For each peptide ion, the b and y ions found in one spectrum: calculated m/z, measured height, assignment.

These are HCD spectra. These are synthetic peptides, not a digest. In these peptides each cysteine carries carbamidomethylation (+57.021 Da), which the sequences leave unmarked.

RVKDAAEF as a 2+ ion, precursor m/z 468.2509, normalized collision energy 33
(166.0863,100) [y1]
(250.1530,4) [b4++]
(256.1768,16) [b2]
(285.6715,19) [b5++]
(295.1288,6) [y2]
(321.1901,22) [b6++]
(366.1660,2) [y3]
(384.2718,15) [b3]
(385.7114,47) [b7++]
(499.2987,62) [b4]
(570.3358,48) [b5]
(641.3729,97) [b6]
(770.4155,79) [b7]

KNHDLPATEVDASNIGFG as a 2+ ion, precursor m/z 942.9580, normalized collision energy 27
(223.1077,16) [y2]
(243.1452,3) [b2]
(280.1292,7) [y3]
(380.2041,4) [b3]
(393.2133,16) [y4]
(495.2310,16) [b4]
(503.7513,7) [b9++]
(507.2562,5) [y5]
(553.2855,8) [b10++]
(594.2882,5) [y6]
(608.3151,71) [b5]
(610.7990,22) [b11++]
(646.3175,30) [b12++]
(665.3253,5) [y7]
(689.8335,28) [b13++]
(746.8550,92) [b14++]
(776.4050,13) [b7]
(803.3970,100) [b15++]
(831.9077,66) [b16++]
(877.4526,10) [b8]
(879.4207,3) [y9]
(905.4420,48) [b17++]
(1006.4952,13) [b9]
(1105.5636,21) [b10]
(1220.5906,13) [b11]
(1277.6008,14) [y13]
(1291.6277,10) [b12]
(1378.6598,6) [b13]
(1492.7026,4) [b14]

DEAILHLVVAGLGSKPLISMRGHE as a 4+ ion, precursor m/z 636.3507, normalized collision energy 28
(148.0604,12) [y1]
(245.0768,48) [b2]
(316.1139,42) [b3]
(340.1741,2) [b6++]
(342.1408,2) [y3]
(358.6609,4) [y6++]
(396.7162,5) [b7++]
(418.8923,2) [y11+++]
(429.1980,19) [b4]
(437.8994,8) [y12+++]
(446.2504,14) [b8++]
(475.5941,14) [y13+++]
(494.6013,24) [y14+++]
(495.7846,12) [b9++]
(518.2803,41) [y15+++]
(520.2713,16) [y9++]
(531.3031,8) [b10++]
(542.2820,5) [b5]
(551.3031,25) [y16+++]
(559.8138,10) [b11++]
(584.3188,11) [y10++]
(616.3559,4) [b12++]
(622.0206,10) [y18+++]
(627.8348,23) [y11++]
(656.3455,87) [y12++]
(667.7069,68) [y19+++]
(679.3409,9) [b6]
(705.4016,70) [y20+++]
(712.8876,20) [y13++]
(716.3145,12) [y6]
(734.4207,3) [b21+++]
(741.3983,91) [y14++]
(743.0963,41) [y21+++]
(752.4301,2) [b15++]
(753.4279,2) [b22+++]
(766.7753,100) [y22+++]
(776.9169,69) [y15++]
(792.4250,20) [b7]
(799.1141,15) [b23+++]
(826.4510,38) [y16++]
(829.3985,4) [y7]
(857.4985,4) [b17++]
(875.9853,12) [y17++]
(891.4935,31) [b8]
(932.5273,10) [y18++]
(990.5618,15) [b9]
(1039.5353,16) [y9]
(1057.5988,2) [y20++]
(1061.5990,5) [b10]
(1118.6205,14) [b11]

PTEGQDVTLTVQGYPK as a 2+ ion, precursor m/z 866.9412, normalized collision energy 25
(147.1128,3) [y1]
(199.1077,24) [b2]
(244.1656,86) [y2]
(328.1503,22) [b3]
(385.1718,12) [b4]
(407.2289,4) [y3]
(464.2504,20) [y4]
(513.2303,26) [b5]
(592.3090,22) [y5]
(628.2573,41) [b6]
(691.3774,19) [y6]
(727.3257,37) [b7]
(767.8910,14) [y14++]
(792.4250,43) [y7]
(818.4149,10) [y15++]
(828.3734,13) [b8]
(905.5091,34) [y8]
(941.4575,10) [b9]
(1006.5568,100) [y9]
(1042.5051,3) [b10]
(1105.6252,35) [y10]
(1220.6521,49) [y11]
(1269.6321,5) [b12]
(1326.6536,4) [b13]
(1348.7107,9) [y12]
(1405.7322,39) [y13]
(1489.7169,15) [b14]
(1534.7748,25) [y14]
(1635.8224,4) [y15]

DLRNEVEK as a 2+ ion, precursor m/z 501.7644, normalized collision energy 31
(147.1128,54) [y1]
(229.1183,5) [b2]
(276.1554,24) [y2]
(314.6561,12) [b5++]
(364.1903,3) [b6++]
(375.2238,10) [y3]
(385.2194,5) [b3]
(387.7089,3) [y6++]
(444.2509,100) [y7++]
(499.2623,5) [b4]
(618.3093,3) [y5]
(628.3049,83) [b5]
(727.3734,62) [b6]
(774.4105,2) [y6]
(856.4159,71) [b7]

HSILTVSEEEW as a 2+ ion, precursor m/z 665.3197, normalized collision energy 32
(205.0972,100) [y1]
(225.0982,25) [b2]
(334.1397,7) [y2]
(338.1823,27) [b3]
(369.7109,3) [b7++]
(451.2664,32) [b4]
(463.1823,3) [y3]
(552.3140,23) [b5]
(651.3824,37) [b6]
(738.4145,18) [b7]
(867.4570,24) [b8]
(996.4996,40) [b9]
(1125.5422,32) [b10]

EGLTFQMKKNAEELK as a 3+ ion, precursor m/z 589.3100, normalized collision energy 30
(187.0713,14) [b2]
(300.1554,4) [b3]
(401.2031,2) [b4]
(416.2322,5) [y7++]
(480.2797,6) [y8++]
(532.2839,3) [b9++]
(545.7999,15) [y9++]
(589.3192,100) [y5]
(609.8292,21) [y10++]
(683.3634,51) [y11++]
(703.3621,9) [y6]
(733.8872,54) [y12++]
(790.4293,14) [y13++]
(818.9400,13) [y14++]
(831.4570,7) [y7]
(959.5520,3) [y8]
(1090.5925,2) [y9]

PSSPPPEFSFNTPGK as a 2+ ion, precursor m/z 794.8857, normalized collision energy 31
(147.1128,17) [y1]
(185.0921,23) [b2]
(204.1343,11) [y2]
(272.1241,13) [b3]
(301.1870,62) [y3]
(369.1768,10) [b4]
(402.2347,9) [y4]
(516.2776,4) [y5]
(562.2745,20) [y10++]
(610.8010,96) [y11++]
(659.3273,100) [y12++]
(663.3461,5) [y6]
(702.8433,4) [y13++]
(750.3781,12) [y7]
(897.4465,10) [y8]
(1026.4891,4) [y9]
(1123.5419,52) [y10]
(1220.5946,59) [y11]
(1317.6473,25) [y12]
(1385.6372,5) [b13]
(1404.6794,4) [y13]

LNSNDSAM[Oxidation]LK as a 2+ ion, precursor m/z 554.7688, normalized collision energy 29
(147.1128,8) [y1]
(228.1343,42) [b2]
(260.1969,7) [y2]
(315.1663,6) [b3]
(397.6893,1) [y7++]
(407.2323,9) [y3]
(441.2053,3) [y8++]
(478.2694,14) [y4]
(498.2267,7) [y9++]
(544.2361,2) [b5]
(565.3014,24) [y5]
(680.3284,29) [y6]
(794.3713,26) [y7]
(881.4033,100) [y8]
(995.4462,29) [y9]